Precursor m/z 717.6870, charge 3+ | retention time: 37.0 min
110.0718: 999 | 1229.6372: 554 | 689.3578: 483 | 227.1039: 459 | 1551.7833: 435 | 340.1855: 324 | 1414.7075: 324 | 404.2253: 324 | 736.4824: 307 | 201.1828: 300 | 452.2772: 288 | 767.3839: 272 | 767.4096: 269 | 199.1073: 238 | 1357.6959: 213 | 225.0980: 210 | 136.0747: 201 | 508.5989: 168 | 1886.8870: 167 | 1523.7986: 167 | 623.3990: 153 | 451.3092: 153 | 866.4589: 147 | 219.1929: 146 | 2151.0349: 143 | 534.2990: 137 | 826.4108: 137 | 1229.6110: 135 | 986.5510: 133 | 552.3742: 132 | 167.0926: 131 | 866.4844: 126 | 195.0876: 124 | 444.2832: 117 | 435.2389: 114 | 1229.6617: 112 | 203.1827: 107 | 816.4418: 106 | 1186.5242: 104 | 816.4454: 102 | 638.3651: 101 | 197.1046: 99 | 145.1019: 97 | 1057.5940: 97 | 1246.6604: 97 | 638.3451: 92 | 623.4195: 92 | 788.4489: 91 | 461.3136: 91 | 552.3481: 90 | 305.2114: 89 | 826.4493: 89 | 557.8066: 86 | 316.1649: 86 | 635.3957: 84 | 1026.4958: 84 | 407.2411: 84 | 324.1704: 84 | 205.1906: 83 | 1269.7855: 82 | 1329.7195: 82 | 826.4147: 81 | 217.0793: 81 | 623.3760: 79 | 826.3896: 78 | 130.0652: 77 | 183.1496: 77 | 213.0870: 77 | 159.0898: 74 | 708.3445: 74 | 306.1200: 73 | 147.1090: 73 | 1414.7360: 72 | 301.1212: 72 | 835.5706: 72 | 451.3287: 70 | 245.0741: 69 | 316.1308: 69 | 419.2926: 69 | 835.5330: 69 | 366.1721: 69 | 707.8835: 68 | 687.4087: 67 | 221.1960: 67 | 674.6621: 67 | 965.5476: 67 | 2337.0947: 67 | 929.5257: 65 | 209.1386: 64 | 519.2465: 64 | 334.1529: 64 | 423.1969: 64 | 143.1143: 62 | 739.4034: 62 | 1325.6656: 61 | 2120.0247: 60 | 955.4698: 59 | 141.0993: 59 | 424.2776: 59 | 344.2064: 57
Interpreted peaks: 404.23 is y4, 519.25 is y5 +D, 689.36 is y7 +GI, 826.41 is y8 +H, 955.47 is y9 +E, 1026.50 is y10 +A, 1186.52 is y11 +C(+57.02), 452.28 is b1 +(+304.21)-F, 638.37 is b2 +W, 767.41 is b3 +E, 866.46 is b4 +V, 965.55 is b5 +V, 1325.67 is b8 +C(+57.02)AE, 316.16 is y3-17, 739.40 is a3, 423.20 is internal HGID, 110.07 is immonium H, 159.09 is immonium W, 305.21 is intact tag
Best hit: (+304.21)-FWEVVC(+57.02)AEHGIDATGR
Est. probability: 0.99
Mods: an iTRAQ 8-plex tag on the N-terminus and carbamidomethylation on C6
Molecular formula: C88[13C]7H143N26[15N]O28S
Source protein: Tubulin beta chain (Ahy_A05g021967, A0A445CZ80)
Location: 20-35
Protein's organism: Arachis hypogaea
Residues the ladder does not order: G10-I11, A13-R16

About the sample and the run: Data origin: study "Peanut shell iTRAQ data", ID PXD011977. The sample under study is from Arachis hypogaea. Experimental condition: run type: fraction series; material: shell; extract: high-pH reversed-phase peptide fraction; itraq channels: mixed treatment conditions. Digestion: trypsin. Spectrometer: TripleTOF 5600.